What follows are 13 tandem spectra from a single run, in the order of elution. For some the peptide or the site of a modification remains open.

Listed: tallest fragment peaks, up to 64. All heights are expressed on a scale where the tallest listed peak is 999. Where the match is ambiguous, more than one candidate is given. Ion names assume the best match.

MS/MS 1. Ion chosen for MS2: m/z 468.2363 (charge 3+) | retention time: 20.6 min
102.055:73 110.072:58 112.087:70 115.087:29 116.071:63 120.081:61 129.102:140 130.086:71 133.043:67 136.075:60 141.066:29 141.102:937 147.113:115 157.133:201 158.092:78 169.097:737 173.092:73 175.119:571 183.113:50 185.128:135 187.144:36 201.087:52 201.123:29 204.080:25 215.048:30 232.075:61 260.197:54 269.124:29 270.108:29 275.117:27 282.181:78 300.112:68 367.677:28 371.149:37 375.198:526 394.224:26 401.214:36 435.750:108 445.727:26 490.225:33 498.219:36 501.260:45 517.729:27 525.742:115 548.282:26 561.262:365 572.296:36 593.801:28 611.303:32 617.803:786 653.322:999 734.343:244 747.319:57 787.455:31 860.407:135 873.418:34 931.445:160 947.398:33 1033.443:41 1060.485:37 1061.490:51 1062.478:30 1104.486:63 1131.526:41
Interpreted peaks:
| m/z | ion |
|---|---|
| 175.119 | y_1 |
| 375.198 | y_3 |
| 490.225 | y_4 |
| 734.343 | y_6 |
| 367.677 | y_6++ |
| 445.727 | y_7++ |
| 525.742 | y_8++ |
| 561.262 | y_9++ |
| 617.803 | y_10++ |
| 653.322 | y_11++ |
| 169.097 | b_2 |
| 282.181 | b_3 |
| 158.092 | y_1-NH3 |
| 873.418 | y_7-NH3 |
| 1033.443 | y_8-NH3 |
| 1104.486 | y_9-NH3 |
| 141.102 | a_2 |
| 157.133 | int. AL-CO |
| 173.092 | int. AE-CO |
| 185.128 | int. AL |
| 201.087 | int. AE |
| 204.080 | int. AC(+57.02)-CO |
| 232.075 | int. AC(+57.02) |
| 501.260 | int. LAC(+57.02)R |
| 102.055 | Imm-E |
| 112.087 | Imm-R-NH3 |
| 120.081 | Imm-F |
| 133.043 | Imm-C(cam) |
Peptide call: PALAC(+57.02)RPFDAER
Certainty: 0.99
Next best: none
Cleavages seen: 9 of 11; Organism: Acetivibrio thermocellus; Stretches of unproven order: P7-F8, A10-E11

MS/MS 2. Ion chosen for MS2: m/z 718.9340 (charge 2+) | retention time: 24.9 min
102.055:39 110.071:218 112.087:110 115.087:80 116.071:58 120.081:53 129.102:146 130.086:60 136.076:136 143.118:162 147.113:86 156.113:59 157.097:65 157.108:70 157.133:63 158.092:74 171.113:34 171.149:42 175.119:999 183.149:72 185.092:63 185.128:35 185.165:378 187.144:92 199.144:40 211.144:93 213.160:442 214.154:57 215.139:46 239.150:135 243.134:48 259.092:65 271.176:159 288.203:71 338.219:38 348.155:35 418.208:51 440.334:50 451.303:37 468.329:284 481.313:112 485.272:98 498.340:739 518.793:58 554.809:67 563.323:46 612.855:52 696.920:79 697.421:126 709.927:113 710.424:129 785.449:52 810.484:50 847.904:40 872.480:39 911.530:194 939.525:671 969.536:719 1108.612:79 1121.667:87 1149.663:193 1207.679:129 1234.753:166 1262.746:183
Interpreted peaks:
| m/z | ion |
|---|---|
| 175.119 | y_1 |
| 288.203 | y_2 |
| 498.340 | y_4 |
| 785.449 | y_7 |
| 872.480 | y_8 |
| 969.536 | y_9 |
| 485.272 | y_9++ |
| 563.323 | y_10++ |
| 612.855 | y_11++ |
| 213.160 | b_2 |
| 468.329 | b_4 |
| 810.484 | b_8 |
| 939.525 | b_9 |
| 518.793 | b_10++ |
| 1149.663 | b_11 |
| 1262.746 | b_12 |
| 157.108 | y_1-H2O |
| 158.092 | y_1-NH3 |
| 271.176 | y_2-NH3 |
| 481.313 | y_4-NH3 |
| 1108.612 | y_10-NH3 |
| 554.809 | y_10-NH3++ |
| 1207.679 | y_11-NH3 |
| 451.303 | b_4-NH3 |
| 185.165 | a_2 |
| 440.334 | a_4 |
| 911.530 | a_9 |
| 1121.667 | a_11 |
| 1234.753 | a_12 |
| 709.927 | p-H2O++ |
| 710.424 | p-NH3++ |
| 157.097 | int. PS-CO |
| 171.149 | int. VV-CO |
| 183.149 | int. PL-CO |
| 185.092 | int. PS |
| 199.144 | int. VV |
| 211.144 | int. PL |
| 102.055 | Imm-E |
| 112.087 | Imm-R-NH3 |
Peptide call: IVVRPSGTEPLLR
Certainty: 0.75
Next best: another sequence or form 0.25

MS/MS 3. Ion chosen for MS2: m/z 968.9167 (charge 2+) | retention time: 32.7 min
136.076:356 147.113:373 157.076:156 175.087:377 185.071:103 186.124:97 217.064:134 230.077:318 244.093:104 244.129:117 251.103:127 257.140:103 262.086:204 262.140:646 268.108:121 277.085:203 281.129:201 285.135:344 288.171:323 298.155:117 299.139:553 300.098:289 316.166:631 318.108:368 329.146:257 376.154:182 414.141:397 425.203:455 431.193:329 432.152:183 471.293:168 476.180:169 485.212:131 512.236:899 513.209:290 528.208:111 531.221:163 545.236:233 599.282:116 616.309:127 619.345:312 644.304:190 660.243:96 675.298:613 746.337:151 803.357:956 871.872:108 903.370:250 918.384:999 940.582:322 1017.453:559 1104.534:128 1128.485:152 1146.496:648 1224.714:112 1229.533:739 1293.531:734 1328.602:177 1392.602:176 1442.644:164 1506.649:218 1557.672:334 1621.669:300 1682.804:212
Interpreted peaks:
| m/z | ion |
|---|---|
| 147.113 | y_1 |
| 262.140 | y_2 |
| 425.203 | y_3 |
| 512.236 | y_4 |
| 675.298 | y_5 |
| 746.337 | y_6 |
| 803.357 | y_7 |
| 918.384 | y_8 |
| 1017.453 | y_9 |
| 1146.496 | y_10 |
| 1293.531 | y_11 |
| 1392.602 | y_12 |
| 1506.649 | y_13 |
| 1621.669 | y_14 |
| 316.166 | b_2 |
| 431.193 | b_3 |
| 545.236 | b_4 |
| 644.304 | b_5 |
| 244.129 | y_2-H2O |
| 1128.485 | y_10-H2O |
| 1229.533 | y_11-CH4SO |
| 1328.602 | y_12-CH4SO |
| 1442.644 | y_13-CH4SO |
| 1557.672 | y_14-CH4SO |
| 298.155 | b_2-H2O |
| 528.208 | b_4-NH3 |
| 288.171 | a_2 |
| 616.309 | a_5 |
| 230.077 | int. DN |
| 244.093 | int. DGA |
| 251.103 | int. YS |
| 277.085 | int. M(+15.99)E |
| 318.108 | int. W(+15.99)D |
| 329.146 | int. DNV |
| 376.154 | int. VM(+15.99)E |
| 432.152 | int. W(+15.99)DN |
| 476.180 | int. DNVM(+15.99) |
| 531.221 | int. W(+15.99)DNV |
| 136.076 | Imm-Y |
Peptide call: IW(+15.99)DNVM(+15.99)EVDGAYSYDK
Certainty: 0.75
Next best: another sequence or form 0.25

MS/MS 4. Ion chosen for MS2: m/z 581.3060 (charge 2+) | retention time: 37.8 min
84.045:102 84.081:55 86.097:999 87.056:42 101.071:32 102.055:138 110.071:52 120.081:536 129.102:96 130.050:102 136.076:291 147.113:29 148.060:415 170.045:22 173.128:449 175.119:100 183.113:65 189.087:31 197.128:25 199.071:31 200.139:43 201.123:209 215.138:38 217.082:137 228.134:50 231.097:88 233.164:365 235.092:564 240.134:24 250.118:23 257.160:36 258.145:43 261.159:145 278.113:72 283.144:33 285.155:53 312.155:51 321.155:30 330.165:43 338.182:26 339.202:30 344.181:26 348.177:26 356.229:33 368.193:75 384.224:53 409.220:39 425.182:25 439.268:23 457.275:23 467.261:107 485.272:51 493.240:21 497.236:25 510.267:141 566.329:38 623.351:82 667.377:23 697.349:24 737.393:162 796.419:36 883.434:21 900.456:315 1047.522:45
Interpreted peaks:
| m/z | ion |
|---|---|
| 175.119 | y_1 |
| 338.182 | y_2 |
| 409.220 | y_3 |
| 510.267 | y_4 |
| 623.351 | y_5 |
| 737.393 | y_6 |
| 900.456 | y_7 |
| 1047.522 | y_8 |
| 261.159 | b_2 |
| 321.155 | y_2-NH3 |
| 493.240 | y_4-NH3 |
| 883.434 | y_7-NH3 |
| 233.164 | a_2 |
| 197.128 | int. IT-H2O |
| 200.139 | int. NI-CO |
| 215.138 | int. IT |
| 228.134 | int. NI |
| 250.118 | int. YN-CO |
| 278.113 | int. YN |
| 425.182 | int. FYN |
| 86.097 | Imm-L/I |
| 87.056 | Imm-N |
| 120.081 | Imm-F |
| 136.076 | Imm-Y |
Peptide call: LFYNITAYR via the M+1 peak
Certainty: 0.90
Next best: none
Cleavages seen: 8 of 8; Organism: Thermoclostridium stercorarium; Stretches of unproven order: none

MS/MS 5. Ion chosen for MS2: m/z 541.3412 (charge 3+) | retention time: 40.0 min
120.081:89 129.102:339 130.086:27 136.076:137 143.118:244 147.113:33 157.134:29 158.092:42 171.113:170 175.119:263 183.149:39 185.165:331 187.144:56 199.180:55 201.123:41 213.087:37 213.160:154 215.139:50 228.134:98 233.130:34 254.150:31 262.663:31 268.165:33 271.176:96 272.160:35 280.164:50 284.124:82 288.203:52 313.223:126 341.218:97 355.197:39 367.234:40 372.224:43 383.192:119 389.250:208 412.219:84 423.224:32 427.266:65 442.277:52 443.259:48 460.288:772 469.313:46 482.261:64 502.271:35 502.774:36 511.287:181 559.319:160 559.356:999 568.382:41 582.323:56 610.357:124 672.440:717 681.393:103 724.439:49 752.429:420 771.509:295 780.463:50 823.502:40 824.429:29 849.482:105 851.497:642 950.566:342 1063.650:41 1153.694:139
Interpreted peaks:
| m/z | ion |
|---|---|
| 175.119 | y_1 |
| 771.509 | y_7 |
| 1153.694 | y_11 |
| 341.218 | b_4 |
| 469.313 | b_5 |
| 681.393 | b_7 |
| 752.429 | b_8 |
| 851.497 | b_9 |
| 158.092 | y_1-NH3 |
| 157.134 | a_2 |
| 313.223 | a_4 |
| 724.439 | a_8 |
| 823.502 | a_9 |
| 228.134 | int. AGV |
| 254.150 | int. VAT-H2O |
| 272.160 | int. VAT |
| 284.124 | int. PDA |
| 383.192 | int. PDAV |
| 412.219 | int. KPDA |
Peptide call: LAGVKPDAVIIVATVR
Certainty: 0.25
Next best: LAGVKPDAVIVIATVR 0.15; another sequence or form 0.60
The peaks leave doubt about the order of one residue pair.

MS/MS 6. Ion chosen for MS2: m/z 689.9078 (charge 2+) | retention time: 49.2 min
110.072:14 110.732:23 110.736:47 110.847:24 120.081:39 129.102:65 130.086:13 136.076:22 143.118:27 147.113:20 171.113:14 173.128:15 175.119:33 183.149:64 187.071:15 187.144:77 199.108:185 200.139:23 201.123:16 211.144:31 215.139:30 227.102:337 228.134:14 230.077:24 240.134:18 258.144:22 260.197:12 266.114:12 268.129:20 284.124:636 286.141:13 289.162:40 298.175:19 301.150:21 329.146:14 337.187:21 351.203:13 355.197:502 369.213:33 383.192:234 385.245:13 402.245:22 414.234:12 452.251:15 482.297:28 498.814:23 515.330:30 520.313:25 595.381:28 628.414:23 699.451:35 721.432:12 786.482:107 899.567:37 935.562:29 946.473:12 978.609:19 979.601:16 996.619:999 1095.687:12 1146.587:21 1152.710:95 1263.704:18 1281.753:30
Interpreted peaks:
| m/z | ion |
|---|---|
| 175.119 | y_1 |
| 289.162 | y_3 |
| 402.245 | y_4 |
| 515.330 | y_5 |
| 628.414 | y_6 |
| 699.451 | y_7 |
| 786.482 | y_8 |
| 899.567 | y_9 |
| 996.619 | y_10 |
| 498.814 | y_10++ |
| 1095.687 | y_11 |
| 1152.710 | y_12 |
| 1281.753 | y_13 |
| 227.102 | b_2 |
| 284.124 | b_3 |
| 383.192 | b_4 |
| 978.609 | y_10-H2O |
| 979.601 | y_10-NH3 |
| 266.114 | b_3-H2O |
| 199.108 | a_2 |
| 355.197 | a_4 |
| 143.118 | int. IG-CO |
| 171.113 | int. IG |
| 173.128 | int. IS-CO |
| 183.149 | int. PI-CO |
| 187.071 | int. EG |
| 201.123 | int. IS |
| 211.144 | int. PI |
| 228.134 | int. IGG |
| 268.129 | int. EGV-H2O |
| 286.141 | int. EGV |
| 298.175 | int. PIS |
| 369.213 | int. PISA |
| 385.245 | int. ISAI |
| 482.297 | int. PISAI |
| 595.381 | int. PISAIL |
Peptide call: PEGVPISAILIGGR
Certainty: 0.99
Next best: none
Cleavages seen: 12 of 13; Organism: Acetivibrio thermocellus; Stretches of unproven order: none

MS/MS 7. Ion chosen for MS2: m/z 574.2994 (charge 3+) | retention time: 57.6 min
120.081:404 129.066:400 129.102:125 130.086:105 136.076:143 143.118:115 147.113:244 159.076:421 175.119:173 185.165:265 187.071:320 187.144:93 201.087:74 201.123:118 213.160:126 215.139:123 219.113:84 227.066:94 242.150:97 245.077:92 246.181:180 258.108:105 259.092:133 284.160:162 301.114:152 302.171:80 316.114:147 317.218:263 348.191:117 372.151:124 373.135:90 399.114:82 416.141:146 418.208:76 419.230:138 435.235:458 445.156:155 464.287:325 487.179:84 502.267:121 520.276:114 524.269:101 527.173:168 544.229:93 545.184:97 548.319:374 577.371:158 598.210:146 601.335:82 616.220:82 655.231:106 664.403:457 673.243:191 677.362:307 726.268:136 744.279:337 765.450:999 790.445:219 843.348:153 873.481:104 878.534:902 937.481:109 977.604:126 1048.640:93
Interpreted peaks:
| m/z | ion |
|---|---|
| 147.113 | y_1 |
| 246.181 | y_2 |
| 317.218 | y_3 |
| 464.287 | y_4 |
| 577.371 | y_5 |
| 664.403 | y_6 |
| 765.450 | y_7 |
| 878.534 | y_8 |
| 977.604 | y_9 |
| 1048.640 | y_10 |
| 129.066 | b_2 |
| 258.108 | b_3 |
| 373.135 | b_4 |
| 545.184 | b_6 |
| 673.243 | b_7 |
| 744.279 | b_8 |
| 843.348 | b_9 |
| 129.102 | y_1-H2O |
| 130.086 | y_1-NH3 |
| 527.173 | b_6-H2O |
| 655.231 | b_7-H2O |
| 726.268 | b_8-H2O |
| 185.165 | int. VI-CO |
| 187.144 | int. IT-CO |
| 201.087 | int. AE |
| 201.123 | int. SL |
| 213.160 | int. VI |
| 215.139 | int. IT |
| 219.113 | int. FA |
| 227.066 | int. ED-H2O |
| 245.077 | int. ED |
| 284.160 | int. ITS-H2O |
| 301.114 | int. N(+0.98)GQ |
| 302.171 | int. ITS |
| 316.114 | int. AED |
| 348.191 | int. SLF |
| 372.151 | int. N(+0.98)GQA |
| 416.141 | int. DN(+0.98)GQ |
| 419.230 | int. SLFA |
| 120.081 | Imm-F |
Peptide call: GAEDN(+0.98)GQAVITSLFAVK
Certainty: 0.65
Next best: GAEDNGQ(+0.98)AVITSLFAVK 0.20; another sequence or form 0.15
Positional isomers that this scan does not fully resolve.
Organism: Coprothermobacter proteolyticus

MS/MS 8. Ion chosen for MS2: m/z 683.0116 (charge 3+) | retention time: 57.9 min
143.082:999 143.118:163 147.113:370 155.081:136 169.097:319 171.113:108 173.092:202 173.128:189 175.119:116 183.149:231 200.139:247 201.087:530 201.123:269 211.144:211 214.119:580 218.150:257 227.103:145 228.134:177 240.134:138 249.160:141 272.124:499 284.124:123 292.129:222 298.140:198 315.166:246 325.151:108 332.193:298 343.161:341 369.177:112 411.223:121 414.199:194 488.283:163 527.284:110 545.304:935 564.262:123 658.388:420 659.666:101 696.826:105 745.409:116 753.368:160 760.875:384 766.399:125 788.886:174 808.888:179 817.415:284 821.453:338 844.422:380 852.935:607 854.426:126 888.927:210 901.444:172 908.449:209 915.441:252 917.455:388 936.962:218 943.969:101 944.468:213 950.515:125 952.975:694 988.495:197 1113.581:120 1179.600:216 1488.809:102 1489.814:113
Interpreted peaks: no ion series assigned
Peptide call: unknown

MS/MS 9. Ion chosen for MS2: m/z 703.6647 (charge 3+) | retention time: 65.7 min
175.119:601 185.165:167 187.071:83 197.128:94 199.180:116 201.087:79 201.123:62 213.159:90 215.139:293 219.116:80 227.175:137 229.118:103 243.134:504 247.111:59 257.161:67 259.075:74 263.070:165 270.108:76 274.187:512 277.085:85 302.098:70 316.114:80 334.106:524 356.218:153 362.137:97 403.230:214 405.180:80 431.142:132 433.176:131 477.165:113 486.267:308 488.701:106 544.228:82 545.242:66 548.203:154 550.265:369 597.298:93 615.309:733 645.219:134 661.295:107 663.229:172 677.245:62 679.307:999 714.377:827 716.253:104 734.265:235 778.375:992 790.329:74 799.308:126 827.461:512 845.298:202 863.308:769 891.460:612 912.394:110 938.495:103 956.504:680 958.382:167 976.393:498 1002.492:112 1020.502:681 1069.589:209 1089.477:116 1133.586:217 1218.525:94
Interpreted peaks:
| m/z | ion |
|---|---|
| 175.119 | y_1 |
| 274.187 | y_2 |
| 403.230 | y_3 |
| 550.265 | y_4 |
| 679.307 | y_5 |
| 778.375 | y_6 |
| 891.460 | y_7 |
| 1020.502 | y_8 |
| 1133.586 | y_9 |
| 677.245 | b_6 |
| 976.393 | b_9 |
| 1089.477 | b_10 |
| 1218.525 | b_11 |
| 257.161 | y_2-NH3 |
| 486.267 | y_4-CH4SO |
| 615.309 | y_5-CH4SO |
| 661.295 | y_5-H2O |
| 714.377 | y_6-CH4SO |
| 827.461 | y_7-CH4SO |
| 956.504 | y_8-CH4SO |
| 1002.492 | y_8-H2O |
| 1069.589 | y_9-CH4SO |
| 958.382 | b_9-H2O |
| 185.165 | int. VL-CO |
| 187.071 | int. DA |
| 201.087 | int. AE |
| 201.123 | int. EV-CO |
| 213.159 | int. VL |
| 215.139 | int. LE-CO |
| 229.118 | int. EV |
| 243.134 | int. LE |
| 259.075 | int. EM(+15.99)-H2O |
| 277.085 | int. EM(+15.99) |
| 302.098 | int. DDA |
| 316.114 | int. DAE |
| 356.218 | int. LEL |
| 431.142 | int. DDAE |
Peptide call: TDMVDDAEVLELVEM(+15.99)EVR
Certainty: 0.40
Next best: TDMVDDAELVELVEM(+15.99)EVR 0.35; another sequence or form 0.25
The peaks leave doubt about the order of one residue pair.

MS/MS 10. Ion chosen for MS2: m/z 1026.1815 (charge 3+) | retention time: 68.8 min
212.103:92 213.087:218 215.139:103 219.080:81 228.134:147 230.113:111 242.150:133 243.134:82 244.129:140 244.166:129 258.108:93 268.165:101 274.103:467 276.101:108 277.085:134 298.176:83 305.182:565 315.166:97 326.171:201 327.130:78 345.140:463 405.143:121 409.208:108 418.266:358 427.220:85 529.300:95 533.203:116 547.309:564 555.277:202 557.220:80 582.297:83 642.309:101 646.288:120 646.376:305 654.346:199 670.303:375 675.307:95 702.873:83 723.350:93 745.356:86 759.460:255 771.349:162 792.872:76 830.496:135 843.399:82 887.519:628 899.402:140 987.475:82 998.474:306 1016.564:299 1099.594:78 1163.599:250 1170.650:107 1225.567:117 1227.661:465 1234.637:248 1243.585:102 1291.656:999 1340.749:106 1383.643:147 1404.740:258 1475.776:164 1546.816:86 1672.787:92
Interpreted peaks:
| m/z | ion |
|---|---|
| 305.182 | y_3 |
| 418.266 | y_4 |
| 547.309 | y_5 |
| 646.376 | y_6 |
| 759.460 | y_7 |
| 830.496 | y_8 |
| 887.519 | y_9 |
| 1016.564 | y_10 |
| 1163.599 | y_11 |
| 582.297 | y_11++ |
| 1234.637 | y_12 |
| 1291.656 | y_13 |
| 1404.740 | y_14 |
| 702.873 | y_14++ |
| 1475.776 | y_15 |
| 1546.816 | y_16 |
| 274.103 | b_3 |
| 345.140 | b_4 |
| 557.220 | b_6 |
| 670.303 | b_7 |
| 771.349 | b_8 |
| 899.402 | b_9 |
| 998.474 | b_10 |
| 1243.585 | b_13 |
| 1672.787 | b_17 |
| 529.300 | y_5-H2O |
| 1099.594 | y_11-CH4SO |
| 1227.661 | y_13-CH4SO |
| 1340.749 | y_14-CH4SO |
| 327.130 | b_4-H2O |
| 1225.567 | b_13-H2O |
| 642.309 | a_7 |
| 212.103 | int. TQ-H2O |
| 213.087 | int. PD |
| 215.139 | int. IT |
| 219.080 | int. AM(+15.99) |
| 228.134 | int. QV |
| 230.113 | int. TQ |
| 242.150 | int. AIG |
| 243.134 | int. EL |
| 244.129 | int. VGS |
| 258.108 | int. GEA |
| 276.101 | int. GAM(+15.99) |
| 277.085 | int. M(+15.99)E |
| 326.171 | int. PDI |
| 405.143 | int. GAM(+15.99)E |
| 427.220 | int. PDIT |
| 555.277 | int. PDITQ |
| 654.346 | int. PDITQV |
Peptide call: SGEAPDITQVGSTWTAAIGAM(+15.99)EGALVELTGK
Certainty: 0.99
Next best: none
Cleavages seen: 22 of 30; Organism: Acetivibrio thermocellus; Stretches of unproven order: S1-E3, P5-D6, G11-T13, W14-T15, T29-K31

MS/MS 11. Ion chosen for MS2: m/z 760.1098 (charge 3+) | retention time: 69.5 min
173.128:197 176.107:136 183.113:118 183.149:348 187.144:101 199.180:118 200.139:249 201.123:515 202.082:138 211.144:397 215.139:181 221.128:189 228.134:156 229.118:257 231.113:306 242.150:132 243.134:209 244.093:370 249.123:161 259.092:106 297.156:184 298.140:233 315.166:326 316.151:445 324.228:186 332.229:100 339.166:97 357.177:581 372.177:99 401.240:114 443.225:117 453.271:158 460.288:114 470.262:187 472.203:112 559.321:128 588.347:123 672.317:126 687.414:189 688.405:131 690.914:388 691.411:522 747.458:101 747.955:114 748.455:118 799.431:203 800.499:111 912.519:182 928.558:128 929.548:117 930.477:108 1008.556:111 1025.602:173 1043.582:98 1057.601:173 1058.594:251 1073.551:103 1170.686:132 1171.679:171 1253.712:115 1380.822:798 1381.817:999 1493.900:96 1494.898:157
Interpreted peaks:
| m/z | ion |
|---|---|
| 332.229 | y_3 |
| 460.288 | y_4 |
| 588.347 | y_5 |
| 687.414 | y_6 |
| 800.499 | y_7 |
| 928.558 | y_8 |
| 1057.601 | y_9 |
| 1170.686 | y_10 |
| 1380.822 | y_12 |
| 690.914 | y_12++ |
| 1493.900 | y_13 |
| 747.458 | y_13++ |
| 201.123 | b_2 |
| 315.166 | b_3 |
| 672.317 | b_6 |
| 183.113 | b_2-H2O |
| 297.156 | b_3-H2O |
| 298.140 | b_3-NH3 |
| 173.128 | a_2 |
| 324.228 | int. ILP |
| 357.177 | int. NIQ(+0.98) |
| 453.271 | int. PLLE |
| 470.262 | int. EQIV |
| 472.203 | int. NIQ(+0.98)D |
| 691.411 | y_12++ isotope |
| 747.955 | y_13++ isotope |
| 748.455 | y_13++ 2nd isotope |
| 1171.679 | y_10 isotope |
| 1381.817 | y_12 isotope |
| 1494.898 | y_13 isotope |
Peptide call: ISNIQ(+0.98)DILPLLEQIVQQGKK
Certainty: 0.40
Next best: ISN(+0.98)IQDILPLLEQIVQQGKK 0.30; ISNIQDILPLLEQIVQQGKK via the M+1 peak 0.20
Organism: Acetivibrio thermocellus

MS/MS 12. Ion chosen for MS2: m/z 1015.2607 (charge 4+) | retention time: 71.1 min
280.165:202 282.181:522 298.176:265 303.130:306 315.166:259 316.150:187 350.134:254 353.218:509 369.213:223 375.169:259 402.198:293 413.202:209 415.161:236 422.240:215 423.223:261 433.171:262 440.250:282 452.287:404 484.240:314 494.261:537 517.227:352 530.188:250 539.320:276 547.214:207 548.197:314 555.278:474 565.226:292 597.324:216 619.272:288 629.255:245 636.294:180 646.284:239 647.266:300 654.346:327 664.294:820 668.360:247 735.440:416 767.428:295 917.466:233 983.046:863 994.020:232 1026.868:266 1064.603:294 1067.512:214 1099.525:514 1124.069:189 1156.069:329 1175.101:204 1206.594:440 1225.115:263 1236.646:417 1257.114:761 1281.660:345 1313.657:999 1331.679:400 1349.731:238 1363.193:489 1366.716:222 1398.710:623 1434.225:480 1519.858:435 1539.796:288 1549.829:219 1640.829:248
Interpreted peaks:
| m/z | ion |
|---|---|
| 423.223 | y_3 |
| 494.261 | y_4 |
| 735.440 | y_6 |
| 1064.603 | y_9 |
| 1236.646 | y_11 |
| 1349.731 | y_12 |
| 1099.525 | y_19++ |
| 1156.069 | y_20++ |
| 1206.594 | y_21++ |
| 1257.114 | y_22++ |
| 1313.657 | y_23++ |
| 1363.193 | y_24++ |
| 1398.710 | y_25++ |
| 1434.225 | y_26++ |
| 350.134 | b_3 |
| 565.226 | b_5 |
| 664.294 | b_6 |
| 1124.069 | y_20-CH4SO++ |
| 1225.115 | y_22-CH4SO++ |
| 1281.660 | y_23-CH4SO++ |
| 1366.716 | y_25-CH4SO++ |
| 433.171 | b_4-H2O |
| 547.214 | b_5-H2O |
| 548.197 | b_5-NH3 |
| 646.284 | b_6-H2O |
| 647.266 | b_6-NH3 |
| 636.294 | a_6 |
| 280.165 | int. SPL-H2O |
| 282.181 | int. PLA |
| 298.176 | int. SPL |
| 303.130 | int. STN |
| 315.166 | int. TNV |
| 316.150 | int. IDS |
| 353.218 | int. PLAA |
| 369.213 | int. SPLA |
| 402.198 | int. STNV |
| 413.202 | int. IDSP |
| 452.287 | int. PLAAV |
Peptide call: FDSTNVIDSPLAAVITTISYDHM(+15.99)AQLGDTLDKIAFEK via the M+2 peak
Certainty: 0.85
Next best: another sequence or form 0.15
Cleavages seen: 17 of 36; Organism: Acetivibrio thermocellus; Stretches of unproven order: F1-S3, T4-N5, I7-L11, S19-Q25, G27-D28, T29-D31, K32-I33, F35-K37

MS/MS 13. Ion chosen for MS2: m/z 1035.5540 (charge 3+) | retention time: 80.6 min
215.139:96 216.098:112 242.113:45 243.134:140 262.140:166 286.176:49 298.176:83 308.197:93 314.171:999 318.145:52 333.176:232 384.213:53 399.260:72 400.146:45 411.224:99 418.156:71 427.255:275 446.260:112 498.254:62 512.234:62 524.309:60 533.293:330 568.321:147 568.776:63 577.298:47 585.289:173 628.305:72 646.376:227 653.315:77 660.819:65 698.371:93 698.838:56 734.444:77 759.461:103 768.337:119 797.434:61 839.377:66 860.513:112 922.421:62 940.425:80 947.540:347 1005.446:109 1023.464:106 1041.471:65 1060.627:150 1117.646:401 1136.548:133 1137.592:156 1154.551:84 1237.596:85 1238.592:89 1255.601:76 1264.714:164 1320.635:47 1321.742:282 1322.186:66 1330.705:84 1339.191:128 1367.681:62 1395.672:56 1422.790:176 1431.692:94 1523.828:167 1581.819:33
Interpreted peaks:
| m/z | ion |
|---|---|
| 262.140 | y_2 |
| 333.176 | y_3 |
| 446.260 | y_4 |
| 533.293 | y_5 |
| 646.376 | y_6 |
| 759.461 | y_7 |
| 860.513 | y_8 |
| 947.540 | y_9 |
| 1060.627 | y_10 |
| 1117.646 | y_11 |
| 1264.714 | y_12 |
| 1321.742 | y_13 |
| 1422.790 | y_14 |
| 1523.828 | y_15 |
| 1339.191 | y_26++ |
| 314.171 | b_3 |
| 427.255 | b_4 |
| 524.309 | b_5 |
| 734.444 | b_7 |
| 286.176 | a_3 |
| 399.260 | a_4 |
| 215.139 | int. TL |
| 243.134 | int. LE |
| 298.176 | int. PLS |
| 308.197 | int. LPP |
| 653.315 | int. PPLSEE |
Peptide call: ALELPPLSEEDATTLTTGFGLSTILSLADK via the M+1 peak
Certainty: 0.99
Next best: none
Cleavages seen: 18 of 29; Organism: Methanothermobacter thermautotrophicus; Stretches of unproven order: A1-E3, P6-L7, S8-L15, D29-K30

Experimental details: Cleavage enzyme: trypsin. Note that the data were acquired on Q Exactive with HCD fragmentation.